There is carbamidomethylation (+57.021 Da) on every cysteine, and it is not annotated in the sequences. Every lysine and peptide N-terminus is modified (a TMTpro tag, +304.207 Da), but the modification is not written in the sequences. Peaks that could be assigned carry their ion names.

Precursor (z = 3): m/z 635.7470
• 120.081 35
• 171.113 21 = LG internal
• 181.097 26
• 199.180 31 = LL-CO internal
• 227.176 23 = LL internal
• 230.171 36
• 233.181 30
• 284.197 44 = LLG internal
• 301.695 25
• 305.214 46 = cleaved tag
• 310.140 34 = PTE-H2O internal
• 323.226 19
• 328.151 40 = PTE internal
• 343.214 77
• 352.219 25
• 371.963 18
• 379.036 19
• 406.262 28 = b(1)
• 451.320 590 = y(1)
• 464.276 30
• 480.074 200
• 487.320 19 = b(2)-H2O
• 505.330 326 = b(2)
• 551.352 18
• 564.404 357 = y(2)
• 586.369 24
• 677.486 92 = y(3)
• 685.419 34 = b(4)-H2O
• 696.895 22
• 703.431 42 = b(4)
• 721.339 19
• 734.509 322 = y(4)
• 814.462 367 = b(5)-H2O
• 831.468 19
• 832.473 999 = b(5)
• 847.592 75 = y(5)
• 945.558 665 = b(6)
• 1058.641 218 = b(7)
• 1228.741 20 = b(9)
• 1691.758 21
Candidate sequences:
1. TVPTELLLGLLK: 99%
Modifications: only the fixed ones; Formula: C77[13C]14H159N15[15N]4O23; Precursor error: -0.8 ppm; Organism: Python bivittatus

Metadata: The specimen is from Python bivittatus. Recorded for this sample: material: heart ventricle tissue; mixed: pooled feeding timepoints (TMT multiplex). Proteins were proteolysed with trypsin. Instrument | Q Exactive HF-X. Fragment m/z values are singly charged equivalents where a charge could be assigned, and as recorded otherwise.